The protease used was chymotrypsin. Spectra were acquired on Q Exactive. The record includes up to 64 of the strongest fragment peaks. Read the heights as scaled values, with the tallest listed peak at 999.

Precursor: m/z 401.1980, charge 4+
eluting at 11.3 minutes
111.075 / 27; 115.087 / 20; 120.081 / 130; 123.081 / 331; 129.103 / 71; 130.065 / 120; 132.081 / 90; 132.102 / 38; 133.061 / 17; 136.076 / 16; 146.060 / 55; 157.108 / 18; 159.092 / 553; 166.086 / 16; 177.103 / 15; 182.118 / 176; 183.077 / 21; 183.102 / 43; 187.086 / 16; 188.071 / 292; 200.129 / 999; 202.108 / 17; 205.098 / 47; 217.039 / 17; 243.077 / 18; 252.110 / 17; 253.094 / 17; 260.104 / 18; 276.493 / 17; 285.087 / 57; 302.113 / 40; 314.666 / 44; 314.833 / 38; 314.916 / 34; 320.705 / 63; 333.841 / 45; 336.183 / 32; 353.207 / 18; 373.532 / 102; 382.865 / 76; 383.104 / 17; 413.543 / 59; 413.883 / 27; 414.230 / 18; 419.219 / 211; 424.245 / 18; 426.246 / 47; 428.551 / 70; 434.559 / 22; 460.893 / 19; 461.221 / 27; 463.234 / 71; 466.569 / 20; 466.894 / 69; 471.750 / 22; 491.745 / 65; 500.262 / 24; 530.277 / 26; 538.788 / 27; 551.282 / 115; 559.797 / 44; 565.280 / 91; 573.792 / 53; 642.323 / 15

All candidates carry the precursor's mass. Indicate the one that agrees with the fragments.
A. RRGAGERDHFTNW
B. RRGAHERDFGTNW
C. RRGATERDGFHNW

The answer is C, RRGATERDGFHNW. Matched b and y fragment ions: 5 for A, 5 for B and 14 for C.

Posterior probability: 99%
Interpreted peaks:
| m/z | ion |
|---|---|
| 120.081 | F immonium |
| 157.108 | b2 2+ |
| 159.092 | W immonium |
| 187.086 | y1-H2O |
| 205.098 | y1 |
| 276.493 | b7 3+ |
| 302.113 | y2-NH3 |
| 314.833 | b8 3+ |
| 333.841 | b9 3+ |
| 336.183 | b6 2+ |
| 353.207 | b3-NH3 |
| 382.865 | b10 3+ |
| 414.230 | b7 2+ |
| 424.245 | b4-NH3 |
| 428.551 | b11 3+ |
| 463.234 | b8-NH3 2+ |
| 466.569 | b12 3+ |
| 471.750 | b8 2+ |
| 491.745 | b9-NH3 2+ |
| 500.262 | b9 2+ |
| 565.280 | b10-NH3 2+ |
| 573.792 | b10 2+ |
| 642.323 | b11 2+ |